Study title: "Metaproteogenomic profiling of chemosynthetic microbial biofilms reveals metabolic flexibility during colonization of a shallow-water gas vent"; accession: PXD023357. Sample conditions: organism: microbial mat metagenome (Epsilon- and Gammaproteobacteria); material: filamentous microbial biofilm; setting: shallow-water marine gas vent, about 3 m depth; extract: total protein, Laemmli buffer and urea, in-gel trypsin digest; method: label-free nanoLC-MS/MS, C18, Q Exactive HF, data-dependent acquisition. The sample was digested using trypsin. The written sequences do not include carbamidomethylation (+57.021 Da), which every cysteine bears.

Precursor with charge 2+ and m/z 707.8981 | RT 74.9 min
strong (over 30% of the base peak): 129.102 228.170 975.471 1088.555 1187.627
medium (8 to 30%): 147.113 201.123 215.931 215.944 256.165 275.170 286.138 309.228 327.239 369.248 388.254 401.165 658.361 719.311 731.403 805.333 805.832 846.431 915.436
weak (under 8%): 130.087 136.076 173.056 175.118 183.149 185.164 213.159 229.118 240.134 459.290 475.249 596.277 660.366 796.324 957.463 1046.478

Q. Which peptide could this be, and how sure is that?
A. VKVIEDASNALGAK [very high, 99%]

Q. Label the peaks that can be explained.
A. 129.10 [y1-H2O]; 228.17 [b2]; 1187.63 [y12]; 1088.56 [y11]; 975.47 [y10]; 327.24 [b3]; 846.43 [y9]; 731.40 [y8]; 658.36 [y13++]; 147.11 [y1]; 275.17 [y3]; 201.12 [y2-NH3]; 309.23 [b3-H2O]; 388.25 [y4]; 130.09 [y1-NH3]; 660.37 [y7]; 213.16 [int(VI)]; 185.16 [int(VI-CO)]; 459.29 [y5]; 957.46 [y10-H2O]

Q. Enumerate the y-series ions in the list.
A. y1, y3, y4, y5, y7, y8, y9, y10, y11, y12 and y13.